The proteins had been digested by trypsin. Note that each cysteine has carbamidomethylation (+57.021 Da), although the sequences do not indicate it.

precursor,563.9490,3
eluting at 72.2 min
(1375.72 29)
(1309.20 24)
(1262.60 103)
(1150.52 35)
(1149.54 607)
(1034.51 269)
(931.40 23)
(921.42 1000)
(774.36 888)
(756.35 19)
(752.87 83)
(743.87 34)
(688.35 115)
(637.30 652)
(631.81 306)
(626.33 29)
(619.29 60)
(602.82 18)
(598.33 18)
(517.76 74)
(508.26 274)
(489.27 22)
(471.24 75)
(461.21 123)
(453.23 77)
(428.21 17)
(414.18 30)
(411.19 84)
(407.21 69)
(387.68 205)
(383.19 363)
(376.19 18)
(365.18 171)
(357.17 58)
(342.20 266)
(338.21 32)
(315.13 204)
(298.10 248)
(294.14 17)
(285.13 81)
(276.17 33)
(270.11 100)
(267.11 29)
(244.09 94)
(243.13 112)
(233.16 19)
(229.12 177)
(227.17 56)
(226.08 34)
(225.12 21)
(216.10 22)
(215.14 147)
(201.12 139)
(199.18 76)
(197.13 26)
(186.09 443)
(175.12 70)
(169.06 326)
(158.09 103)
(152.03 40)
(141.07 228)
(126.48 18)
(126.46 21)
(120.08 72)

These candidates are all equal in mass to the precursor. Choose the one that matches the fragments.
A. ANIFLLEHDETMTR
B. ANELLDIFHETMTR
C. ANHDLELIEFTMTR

B, that is, ANELLDIFHETMTR.

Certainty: 99%
Fragment matches:
y_7 921.42
y_6 774.36
y_5 637.30
y_9 1149.54
b_2 186.09
b_2-NH3 169.06
y_10 2+ 631.81
y_4 508.26
y_8 1034.51
LLD internal 342.20
b_3-NH3 298.10
y_6 2+ 387.68
b_3 315.13
LD internal 229.12
EL-CO internal 215.14
LD-CO internal 201.12
y_7 2+ 461.21
y_11 2+ 688.35
EL internal 243.13
a_2 158.09
y_10 1262.60
NE internal 244.09
b_4-NH3 411.19
y_12 2+ 752.87
FH internal 285.13
LL-CO internal 199.18
ELLD internal 471.24
y_8 2+ 517.76
F immonium 120.08
y_1 175.12
y_3 407.21
y_5-H2O 619.29
NEL internal 357.17
LL internal 227.17
y_12-H2O 2+ 743.87
NE-H2O internal 226.08
y_2 276.17
FHE internal 414.18
HE internal 267.11
y_11 1375.72
NE-CO internal 216.10
EL-H2O internal 225.12
y_6-H2O 756.35
DIF internal 376.19
b_4 428.21